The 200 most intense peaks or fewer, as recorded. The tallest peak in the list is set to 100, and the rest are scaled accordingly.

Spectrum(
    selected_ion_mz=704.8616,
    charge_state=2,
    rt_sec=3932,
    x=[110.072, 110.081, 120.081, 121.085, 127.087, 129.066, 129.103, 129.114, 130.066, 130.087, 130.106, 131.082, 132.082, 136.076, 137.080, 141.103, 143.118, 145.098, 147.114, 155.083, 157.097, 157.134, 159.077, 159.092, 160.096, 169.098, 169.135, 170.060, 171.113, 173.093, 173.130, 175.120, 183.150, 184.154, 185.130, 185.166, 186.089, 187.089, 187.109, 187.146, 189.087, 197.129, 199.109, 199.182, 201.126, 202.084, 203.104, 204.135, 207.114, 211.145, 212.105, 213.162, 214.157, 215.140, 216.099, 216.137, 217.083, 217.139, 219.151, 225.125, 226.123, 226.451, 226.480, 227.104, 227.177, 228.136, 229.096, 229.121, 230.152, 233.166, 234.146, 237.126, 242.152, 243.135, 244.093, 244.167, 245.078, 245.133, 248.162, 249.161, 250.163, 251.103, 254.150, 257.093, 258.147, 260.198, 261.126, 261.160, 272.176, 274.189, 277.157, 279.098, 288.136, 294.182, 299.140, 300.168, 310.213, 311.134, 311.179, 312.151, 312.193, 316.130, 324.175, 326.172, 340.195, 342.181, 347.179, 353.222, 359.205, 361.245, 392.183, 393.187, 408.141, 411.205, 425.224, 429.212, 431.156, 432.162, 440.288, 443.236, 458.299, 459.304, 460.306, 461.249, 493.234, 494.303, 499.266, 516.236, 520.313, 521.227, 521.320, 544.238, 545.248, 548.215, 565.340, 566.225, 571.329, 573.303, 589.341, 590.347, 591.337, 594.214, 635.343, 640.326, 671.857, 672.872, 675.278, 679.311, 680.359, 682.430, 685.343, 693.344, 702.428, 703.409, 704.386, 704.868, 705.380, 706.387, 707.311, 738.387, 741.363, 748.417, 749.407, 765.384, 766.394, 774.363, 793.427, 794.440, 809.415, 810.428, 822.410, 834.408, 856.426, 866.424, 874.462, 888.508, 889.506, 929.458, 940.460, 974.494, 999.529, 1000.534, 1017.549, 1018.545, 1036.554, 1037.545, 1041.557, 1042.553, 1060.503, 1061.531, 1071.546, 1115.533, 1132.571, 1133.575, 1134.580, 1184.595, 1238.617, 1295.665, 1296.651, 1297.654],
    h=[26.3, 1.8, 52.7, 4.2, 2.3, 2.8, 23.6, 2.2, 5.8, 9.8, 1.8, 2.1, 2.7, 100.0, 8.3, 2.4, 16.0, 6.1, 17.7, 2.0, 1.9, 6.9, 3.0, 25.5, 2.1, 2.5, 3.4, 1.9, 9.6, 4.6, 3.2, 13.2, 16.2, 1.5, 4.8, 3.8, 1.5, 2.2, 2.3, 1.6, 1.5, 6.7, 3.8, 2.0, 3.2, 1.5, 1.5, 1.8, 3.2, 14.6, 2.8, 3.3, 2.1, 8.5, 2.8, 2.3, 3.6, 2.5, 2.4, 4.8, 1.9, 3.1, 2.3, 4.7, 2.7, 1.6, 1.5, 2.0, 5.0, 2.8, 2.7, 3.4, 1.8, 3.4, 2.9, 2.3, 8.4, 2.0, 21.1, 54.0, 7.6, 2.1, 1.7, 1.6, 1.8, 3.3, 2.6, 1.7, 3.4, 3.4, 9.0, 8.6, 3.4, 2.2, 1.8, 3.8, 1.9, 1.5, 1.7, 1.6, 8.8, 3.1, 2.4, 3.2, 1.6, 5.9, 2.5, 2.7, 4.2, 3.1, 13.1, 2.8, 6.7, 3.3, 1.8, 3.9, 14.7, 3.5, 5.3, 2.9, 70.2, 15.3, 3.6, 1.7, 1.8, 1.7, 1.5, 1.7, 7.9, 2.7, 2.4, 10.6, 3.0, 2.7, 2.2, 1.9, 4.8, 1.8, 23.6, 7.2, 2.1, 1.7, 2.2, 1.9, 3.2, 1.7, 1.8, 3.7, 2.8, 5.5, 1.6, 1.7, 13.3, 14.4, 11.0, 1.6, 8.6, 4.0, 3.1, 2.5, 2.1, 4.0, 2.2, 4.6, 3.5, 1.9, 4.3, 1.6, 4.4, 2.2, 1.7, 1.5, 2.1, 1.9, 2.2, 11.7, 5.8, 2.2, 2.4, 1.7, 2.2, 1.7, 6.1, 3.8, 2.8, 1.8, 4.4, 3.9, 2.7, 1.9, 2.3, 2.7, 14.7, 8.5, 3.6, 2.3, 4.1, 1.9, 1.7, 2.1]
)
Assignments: y1 +K (147.114), y2 +T (248.162), y3 +L (361.245), y4 +P (458.299), y5 +M (589.341), y6 +I (702.428), y7 +W (888.508), y8 +E (1017.549), y9 +D (1132.571), b2 +LY (277.157), b3 +D (392.183), b4 +E (521.227), b5 +W (707.311), y1-H2O (129.103), y1-NH3 (130.087), y2-H2O (230.152), y4-H2O (440.288), y5-H2O (571.329), y8-H2O (999.529), a2 (249.161), a4 (493.234), a5 (679.311), precursor 2+ (704.868), internal PL-CO (183.150), internal LT-CO (187.146), internal LT-H2O (197.129), internal PL (211.145), internal LT (215.140), internal DE-CO (217.083), internal IM-CO (217.139), internal DE (245.078), internal IM (245.133), internal YD-CO (251.103), internal YD (279.098), internal EW-CO (288.136), internal PLT-H2O (294.182), internal PLT (312.193), internal EW (316.130), internal YDE (408.141), internal DEW (431.156), internal MPLT (443.236), Y immonium (136.076), W immonium (159.092), Y immonium isotope (137.080), W immonium isotope (160.096), internal PL-CO isotope (184.154), a2 isotope (250.163), b3 isotope (393.187), internal DEW isotope (432.162), y4 isotope (459.304), y4 2nd isotope (460.306), y5 isotope (590.347), y7 isotope (889.506), y8-H2O isotope (1000.534), y8 isotope (1018.545), y9 isotope (1133.575), y9 2nd isotope (1134.580)
Candidates: {"LYDEWIMPLTK": 0.50, "LYDEWLMPLTK": 0.50}
Neutral mass: 1407.709 Da

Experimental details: Digested with trypsin. The peptide ions were fragmented by HCD.